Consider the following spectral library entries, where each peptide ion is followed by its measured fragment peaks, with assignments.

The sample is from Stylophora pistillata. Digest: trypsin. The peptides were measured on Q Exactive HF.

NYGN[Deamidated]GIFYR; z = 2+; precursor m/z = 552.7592
107.050  24
120.081  23 [imm. F]
136.076  614 [imm. Y]
146.060  125
158.092  31 [y1-NH3]
170.056  23
175.119  170 [y1]
188.070  41
191.081  50
204.086  23
205.097  36
221.092  24 [internal YG]
231.077  25
233.092  218
250.118  664 [a2]
251.102  350
261.087  77 [b2-NH3]
278.113  100 [b2]
279.098  37
283.144  43
297.156  32
315.166  25
318.108  24 [b3-NH3]
321.155  76 [y2-NH3]
338.181  72 [y2]
343.162  23 [internal GN[Deamidated]GI]
462.233  24
468.223  67 [y3-NH3]
485.250  237 [y3]
500.728  80
535.733  44
598.332  56 [y4]
655.355  601 [y5]
753.358  26 [y6-NH3]
770.381  215 [y6]
809.393  54
810.376  45 [y7-NH3]
827.403  999 [y7]
990.464  38 [y8]
1000.451  184
Chance of being right: 0.99

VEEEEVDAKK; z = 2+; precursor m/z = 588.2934
103.381  85
116.709  86
129.103  378 [y1-H2O]
130.087  108 [y1-NH3]
147.113  296 [y1]
183.113  115
201.124  999 [a2]
229.118  652 [b2]
241.082  104 [internal EE-H2O]
255.877  87
259.093  93 [internal EE]
303.339  197
346.246  259 [y3]
358.162  95 [b3]
388.135  100 [internal EEE]
461.274  109 [y4]
465.237  102 [y8-H2O^2+]
530.256  93
560.340  227 [y5]
689.385  146 [y6]
767.503  130
818.428  290 [y7]
947.467  726 [y8]
1076.508  149 [y9]
Chance of being right: 0.99

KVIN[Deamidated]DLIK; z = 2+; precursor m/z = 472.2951
120.081  443
129.102  999 [y1-H2O]
130.086  187 [y1-NH3]
136.075  104
147.113  395 [y1]
162.091  45
175.119  120
183.149  181
199.144  44
200.174  42 [a2]
201.123  43
207.113  961
211.144  98 [b2-NH3]
214.296  160
217.133  53
235.107  292
242.186  45 [y2-H2O]
251.103  56
260.197  256 [y2]
286.176  54
344.144  256 [internal IN[Deamidated]D]
373.281  55 [y3]
398.737  439
429.235  53
443.213  115 [internal VIN[Deamidated]D]
457.228  257 [internal IN[Deamidated]DL]
463.781  111 [precursor-NH3^2+]
488.306  94 [y4]
510.291  149
543.320  43
554.281  42 [b5-NH3]
556.296  52
603.334  112 [y5]
609.361  185
684.390  56 [b6]
699.414  441
708.428  317
716.418  542 [y6]
796.465  152
815.487  278 [y7]
Chance of being right: 0.90
Also possible: KVIN[Deamidated]DLLK, probability 0.10